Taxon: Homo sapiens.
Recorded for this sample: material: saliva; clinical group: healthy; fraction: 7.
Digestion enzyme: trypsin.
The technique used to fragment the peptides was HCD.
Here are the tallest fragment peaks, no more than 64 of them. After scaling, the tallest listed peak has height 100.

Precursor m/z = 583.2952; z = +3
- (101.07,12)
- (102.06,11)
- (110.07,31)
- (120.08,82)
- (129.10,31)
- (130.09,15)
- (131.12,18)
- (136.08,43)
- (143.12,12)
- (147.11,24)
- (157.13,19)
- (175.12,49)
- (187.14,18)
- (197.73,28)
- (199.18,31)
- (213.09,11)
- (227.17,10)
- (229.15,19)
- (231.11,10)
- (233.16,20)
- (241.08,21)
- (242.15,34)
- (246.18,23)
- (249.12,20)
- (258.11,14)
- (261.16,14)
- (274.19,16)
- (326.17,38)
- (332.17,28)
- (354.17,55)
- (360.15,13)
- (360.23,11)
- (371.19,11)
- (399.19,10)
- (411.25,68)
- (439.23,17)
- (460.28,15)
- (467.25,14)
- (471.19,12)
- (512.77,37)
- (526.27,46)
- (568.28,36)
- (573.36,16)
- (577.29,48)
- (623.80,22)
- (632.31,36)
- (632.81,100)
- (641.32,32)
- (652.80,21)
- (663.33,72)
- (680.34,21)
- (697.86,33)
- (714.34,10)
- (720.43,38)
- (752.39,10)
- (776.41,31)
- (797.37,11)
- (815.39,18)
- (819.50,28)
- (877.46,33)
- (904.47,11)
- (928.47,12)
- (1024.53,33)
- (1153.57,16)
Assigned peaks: 175.12 = y1 +R, 274.19 = y2 +V, 411.25 = y3 +H, 526.27 = y4 +D, 663.33 = y5 +H, 332.17 = y5^2+, 776.41 = y6 +L, 877.46 = y7 +T, 1024.53 = y8 +F, 512.77 = y8^2+, 1153.57 = y9 +E, 577.29 = y9^2+, 641.32 = y10^2+ +Q, 697.86 = y11^2+ +L, 241.08 = b2 +[Gln->pyro-Glu]-QE, 354.17 = b3 +I, 467.25 = b4 +L, 568.28 = y9-H2O^2+, 632.31 = y10-H2O^2+, 632.81 = y10-NH3^2+, 213.09 = a2, 326.17 = a3, 199.18 = int IL-CO, 227.17 = int IL, 231.11 = int FT-H2O, 242.15 = int LQ, 249.12 = int FT, 258.11 = int QE, 371.19 = int LQE, 101.07 = immonium Q, 102.06 = immonium E, 110.07 = immonium H, 120.08 = immonium F
Candidate: [Gln->pyro-Glu]-QEILQEFTLHDHVR (confident, 99%)
Monoisotopic mass: 1746.8689 Da
Precursor error: -3.0 ppm
Matched intensity: 66%
Cleavages seen: 12 of 13
Protein: Galactoside alpha-(1,2)-fucosyltransferase 2 (FUT2, Q10981)
Species: Homo sapiens
Residues the ladder does not order: Q1-E2